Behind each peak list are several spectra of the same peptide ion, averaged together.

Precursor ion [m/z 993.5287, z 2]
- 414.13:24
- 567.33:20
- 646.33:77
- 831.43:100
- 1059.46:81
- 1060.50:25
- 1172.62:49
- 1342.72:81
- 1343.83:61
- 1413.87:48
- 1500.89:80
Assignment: SADVLSAGLLEVANPSLSSR
Confidence: probable, 90%
Order taken from the database: S1-L5, G8-L9, E11-V12, A13-N14, P15-R20
What each peak is:
- 646.33: y6
- 831.43: y8
- 1059.46: y10
- 1060.50: y10 isotope
- 1172.62: y11
- 1342.72: y13
- 1343.83: y13 isotope
- 1413.87: y14
- 1500.89: y15

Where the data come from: Species of origin: Zea mays. MS2 fragmentation method: HCD. MS2 resolution: low (0.5 m/z tolerance).